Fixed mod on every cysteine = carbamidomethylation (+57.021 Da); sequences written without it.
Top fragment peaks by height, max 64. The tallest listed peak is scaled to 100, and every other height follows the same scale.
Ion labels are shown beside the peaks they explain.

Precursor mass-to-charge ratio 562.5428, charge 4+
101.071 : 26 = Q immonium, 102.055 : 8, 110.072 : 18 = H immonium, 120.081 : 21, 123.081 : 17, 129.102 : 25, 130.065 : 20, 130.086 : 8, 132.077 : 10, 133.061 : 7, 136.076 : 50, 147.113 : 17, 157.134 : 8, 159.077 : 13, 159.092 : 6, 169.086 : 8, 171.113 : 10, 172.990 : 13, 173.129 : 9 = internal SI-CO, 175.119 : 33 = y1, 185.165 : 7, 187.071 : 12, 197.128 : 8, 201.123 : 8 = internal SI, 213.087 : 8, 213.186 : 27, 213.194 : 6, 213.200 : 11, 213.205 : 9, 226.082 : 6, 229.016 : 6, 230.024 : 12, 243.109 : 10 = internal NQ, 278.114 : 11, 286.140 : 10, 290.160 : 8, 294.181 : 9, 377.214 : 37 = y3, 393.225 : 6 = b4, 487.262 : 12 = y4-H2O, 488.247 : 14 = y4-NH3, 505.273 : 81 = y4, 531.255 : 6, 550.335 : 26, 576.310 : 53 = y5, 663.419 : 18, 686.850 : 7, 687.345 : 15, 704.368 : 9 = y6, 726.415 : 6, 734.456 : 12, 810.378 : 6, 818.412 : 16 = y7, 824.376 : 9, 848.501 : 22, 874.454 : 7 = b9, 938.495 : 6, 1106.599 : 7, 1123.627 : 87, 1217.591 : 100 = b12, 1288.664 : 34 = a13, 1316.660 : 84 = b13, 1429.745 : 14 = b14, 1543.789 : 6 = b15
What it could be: {"AAIHGSISHIDDVINQAQTTR": 0.99}
Modified residues: none
Explained intensity: 48%
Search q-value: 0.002
Neutral mass: 2246.142 Da
Order taken from the database: A1-H4, G5-H9, I10-D12

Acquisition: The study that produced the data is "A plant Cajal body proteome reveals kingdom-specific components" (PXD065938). Sample origin: Nicotiana benthamiana. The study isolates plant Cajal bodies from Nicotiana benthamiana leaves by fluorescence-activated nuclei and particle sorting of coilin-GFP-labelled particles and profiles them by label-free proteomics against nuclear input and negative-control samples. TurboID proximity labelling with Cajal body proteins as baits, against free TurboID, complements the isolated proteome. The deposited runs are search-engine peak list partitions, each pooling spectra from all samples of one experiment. The sample: material: leaf; extract: streptavidin-enriched biotinylated proteins; treatment: biotin labelling; method: Q Exactive HF, top7; pooled peak list. Enzyme: trypsin. The software merged each recognised isotope cluster into one peak at charge 1.